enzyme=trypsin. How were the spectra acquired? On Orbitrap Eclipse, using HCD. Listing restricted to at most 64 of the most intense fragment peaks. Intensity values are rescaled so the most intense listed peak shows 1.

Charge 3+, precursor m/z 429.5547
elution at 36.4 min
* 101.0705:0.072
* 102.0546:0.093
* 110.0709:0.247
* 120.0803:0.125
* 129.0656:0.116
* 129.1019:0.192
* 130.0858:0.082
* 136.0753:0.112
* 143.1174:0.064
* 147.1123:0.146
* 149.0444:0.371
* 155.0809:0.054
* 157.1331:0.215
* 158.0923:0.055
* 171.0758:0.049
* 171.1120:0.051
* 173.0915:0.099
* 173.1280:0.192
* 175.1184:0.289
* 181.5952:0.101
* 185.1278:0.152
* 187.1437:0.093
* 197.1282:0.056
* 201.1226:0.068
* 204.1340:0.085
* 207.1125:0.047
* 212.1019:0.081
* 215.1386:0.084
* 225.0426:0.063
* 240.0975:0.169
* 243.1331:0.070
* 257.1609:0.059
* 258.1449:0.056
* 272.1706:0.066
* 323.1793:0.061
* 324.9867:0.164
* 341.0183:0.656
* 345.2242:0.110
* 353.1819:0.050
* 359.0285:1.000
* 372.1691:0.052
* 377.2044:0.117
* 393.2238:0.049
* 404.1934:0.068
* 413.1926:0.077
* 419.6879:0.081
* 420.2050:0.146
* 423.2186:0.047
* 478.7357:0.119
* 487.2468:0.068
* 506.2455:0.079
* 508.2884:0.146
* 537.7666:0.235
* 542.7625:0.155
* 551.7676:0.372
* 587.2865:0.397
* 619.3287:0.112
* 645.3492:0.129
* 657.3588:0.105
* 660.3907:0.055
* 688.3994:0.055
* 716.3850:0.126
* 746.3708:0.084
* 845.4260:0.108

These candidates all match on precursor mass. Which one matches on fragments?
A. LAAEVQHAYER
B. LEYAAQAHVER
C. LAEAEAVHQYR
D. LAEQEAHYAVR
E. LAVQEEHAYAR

The peptide is LAEQEAHYAVR (D). Count the b and y ions that match: 4 for A, 3 for B, 5 for C, 12 for D and 5 for E.

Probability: 0.99
Peak assignments: [(175.1184, "y(1)"), (345.2242, "y(3)"), (508.2884, "y(4)"), (645.3492, "y(5)"), (323.1793, "y(5)(2+)"), (716.3850, "y(6)"), (845.4260, "y(7)"), (423.2186, "y(7)(2+)"), (487.2468, "y(8)(2+)"), (551.7676, "y(9)(2+)"), (587.2865, "y(10)(2+)"), (185.1278, "b(2)"), (158.0923, "y(1)-17"), (257.1609, "y(2)-17"), (478.7357, "y(8)-17(2+)"), (542.7625, "y(9)-18(2+)"), (157.1331, "a(2)"), (372.1691, "int AHY"), (101.0705, "imm. Q"), (102.0546, "imm. E"), (110.0709, "imm. H"), (136.0753, "imm. Y")]